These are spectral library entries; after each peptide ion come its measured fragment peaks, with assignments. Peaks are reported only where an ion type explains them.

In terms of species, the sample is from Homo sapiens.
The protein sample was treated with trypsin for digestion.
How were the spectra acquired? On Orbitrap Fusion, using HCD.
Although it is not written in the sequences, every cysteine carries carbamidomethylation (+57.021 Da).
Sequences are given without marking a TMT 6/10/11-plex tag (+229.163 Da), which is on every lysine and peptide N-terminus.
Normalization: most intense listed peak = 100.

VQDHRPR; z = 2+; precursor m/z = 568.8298
110.071: 1 [imm. H]
157.108: 3 [y1-18]
175.119: 10 [y1]
230.170: 12 [cleaved tag]
272.172: 15 [y2]
294.165: 3 [internal HR]
301.243: 5 [a1]
329.237: 7 [b1]
428.272: 2 [y3]
433.245: 5 [b5^2+]
457.296: 4 [b2]
481.773: 5 [b6^2+]
547.316: 4 [y4-18]
559.822: 61 [precursor-18^2+]
560.318: 91 [precursor-17^2+]
565.332: 60 [y4]
572.324: 100 [b3]
680.359: 3 [y5]
808.416: 5 [y6]
865.480: 4 [b5]
Confidence in the match: 99%

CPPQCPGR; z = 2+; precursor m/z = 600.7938
112.087: 3 [imm. R-17]
133.043: 5 [imm. C(cam)]
155.081: 2 [internal PG]
157.109: 2 [y1-18]
158.092: 4 [y1-17]
175.119: 17 [y1]
230.170: 27 [cleaved tag]
312.167: 16 [y3-17]
329.193: 7 [y3]
357.671: 2 [y6^2+]
362.205: 35 [a1]
390.201: 62 [b1]
406.197: 11 [y7^2+]
472.196: 6 [y4-17]
483.202: 4 [internal PPQC]
487.256: 2 [b2]
489.223: 2 [y4]
592.283: 5 [precursor-17^2+]
617.280: 2 [y5]
684.367: 3 [a4]
712.364: 13 [b4]
714.335: 10 [y6]
794.365: 8 [y7-17]
811.388: 100 [y7]
844.402: 4 [a5]
872.400: 17 [b5]
1026.462: 5 [b7]
Confidence in the match: 99%

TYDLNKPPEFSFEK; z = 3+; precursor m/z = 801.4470
120.081: 13 [imm. F]
136.076: 31 [imm. Y]
230.170: 100 [cleaved tag]
331.217: 11 [b1]
376.275: 96 [y1]
505.318: 16 [y2]
597.350: 80 [b6^2+]
605.322: 32 [y8^2+]
609.308: 54 [b3]
645.876: 16 [b7^2+]
652.381: 13 [y3]
739.421: 22 [y4]
758.923: 21 [b9^2+]
759.426: 22 [b9^2+ M+1]
783.951: 20 [y9^2+]
795.444: 19 [precursor-18^3+]
795.773: 37 [precursor-17^3+]
832.458: 11 [b10^2+]
886.488: 27 [y5]
897.513: 36 [y11^2+]
955.026: 7 [y12^2+]
1014.027: 8 [b13^2+]
1036.566: 24 [y13^2+]
1165.701: 7 [a6]
1193.693: 24 [b6]
1209.634: 71 [y8]
Confidence in the match: 99%